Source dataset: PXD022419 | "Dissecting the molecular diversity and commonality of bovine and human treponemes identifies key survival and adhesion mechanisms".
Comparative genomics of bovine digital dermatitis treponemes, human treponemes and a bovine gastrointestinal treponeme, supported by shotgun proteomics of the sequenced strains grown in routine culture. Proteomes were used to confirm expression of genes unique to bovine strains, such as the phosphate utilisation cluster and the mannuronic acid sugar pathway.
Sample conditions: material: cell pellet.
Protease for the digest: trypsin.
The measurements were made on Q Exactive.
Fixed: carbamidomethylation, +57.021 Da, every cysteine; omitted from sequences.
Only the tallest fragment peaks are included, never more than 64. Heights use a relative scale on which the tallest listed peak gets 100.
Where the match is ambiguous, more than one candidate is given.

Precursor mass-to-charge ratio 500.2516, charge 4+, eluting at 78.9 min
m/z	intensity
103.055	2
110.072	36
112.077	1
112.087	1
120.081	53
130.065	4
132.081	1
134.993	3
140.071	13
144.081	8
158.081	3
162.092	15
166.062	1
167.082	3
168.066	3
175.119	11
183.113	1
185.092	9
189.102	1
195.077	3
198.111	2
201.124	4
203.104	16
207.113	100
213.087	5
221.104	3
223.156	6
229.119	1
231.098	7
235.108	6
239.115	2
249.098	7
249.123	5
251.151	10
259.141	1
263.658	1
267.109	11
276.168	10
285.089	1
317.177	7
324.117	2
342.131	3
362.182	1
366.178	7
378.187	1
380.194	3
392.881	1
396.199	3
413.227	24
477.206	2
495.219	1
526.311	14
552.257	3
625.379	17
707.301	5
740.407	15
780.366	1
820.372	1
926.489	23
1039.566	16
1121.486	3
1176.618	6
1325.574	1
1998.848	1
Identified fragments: 175.12 y1+ | 276.17 y2+ | 413.23 y3+ | 207.11 y3++ | 526.31 y4+ | 263.66 y4++ | 625.38 y5+ | 740.41 y6+ | 926.49 y7+ | 1039.57 y8+ | 1176.62 y9+ | 392.88 y9+++ | 235.11 b2+ | 259.14 y2-NH3+ | 396.20 y3-NH3+ | 198.11 y3-H2O++ | 201.12 int EV-CO | 203.10 int ET-CO | 213.09 int ET-H2O | 221.10 int HT-H2O | 223.16 int HL-CO | 229.12 int EV | 231.10 int ET | 239.12 int HT | 249.10 int EH-H2O | 251.15 int HL | 267.11 int EH | 362.18 int EHL-H2O | 366.18 int VEH | 380.19 int EHL | 495.22 int EVEH | 552.26 int HLWD | 110.07 imm(H) | 112.09 imm(R-NH3) | 120.08 imm(F)
Peptide call: SFETEVEHLWDVIHTR [secure]
Modified residues: none
Elemental formula: C90H132N24O28
Calculated monoisotopic mass: 1996.9643 Da
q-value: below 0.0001
Protein match: Cytoplasmic filament protein A (cfpA, Q9RR47)
Residues: 411-426
Measured neutral mass: 1996.977 Da